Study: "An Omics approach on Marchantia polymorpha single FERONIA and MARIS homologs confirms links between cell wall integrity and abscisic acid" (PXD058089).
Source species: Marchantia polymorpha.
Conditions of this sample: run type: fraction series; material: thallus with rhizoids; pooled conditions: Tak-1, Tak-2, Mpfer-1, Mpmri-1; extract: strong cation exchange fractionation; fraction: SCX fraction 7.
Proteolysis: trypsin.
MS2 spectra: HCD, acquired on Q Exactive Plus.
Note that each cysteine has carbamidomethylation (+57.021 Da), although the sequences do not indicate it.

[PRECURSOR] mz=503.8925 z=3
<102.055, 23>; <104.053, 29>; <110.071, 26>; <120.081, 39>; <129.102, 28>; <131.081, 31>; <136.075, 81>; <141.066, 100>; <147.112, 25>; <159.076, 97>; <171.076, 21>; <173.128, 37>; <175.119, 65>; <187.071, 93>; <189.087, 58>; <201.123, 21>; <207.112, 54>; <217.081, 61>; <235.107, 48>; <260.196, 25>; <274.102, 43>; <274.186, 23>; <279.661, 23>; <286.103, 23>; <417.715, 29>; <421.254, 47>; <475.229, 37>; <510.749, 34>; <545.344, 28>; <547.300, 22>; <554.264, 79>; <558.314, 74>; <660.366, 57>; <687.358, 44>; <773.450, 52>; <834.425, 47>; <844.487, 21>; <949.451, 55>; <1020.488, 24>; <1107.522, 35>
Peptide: ADSESADFEHFVR - confident
Modifications: none
Chemical formula: C65H92N18O24
Mass error: +1.6 ppm
Share of listed intensity explained: 60%
Precursor neutral mass: 1508.656 Da
Peak labels:
* 102.055 = E immonium
* 110.071 = H immonium
* 120.081 = F immonium
* 159.076 = a2
* 175.119 = y1
* 187.071 = b2
* 189.087 = int. SE-CO
* 217.081 = int. SE
* 274.102 = b3
* 274.186 = y2
* 279.661 = y4^2+
* 417.715 = y6^2+
* 421.254 = y3
* 475.229 = y7^2+
* 510.749 = y8^2+
* 554.264 = y9^2+
* 558.314 = y4
* 687.358 = y5
* 834.425 = y6
* 949.451 = y7
* 1020.488 = y8
* 1107.522 = y9
Likely interfering peptide: YAIDASIVR (2+, m/z 504.28): b2 235.107, y5 545.344, y6 660.366, y7 773.450, y8 844.487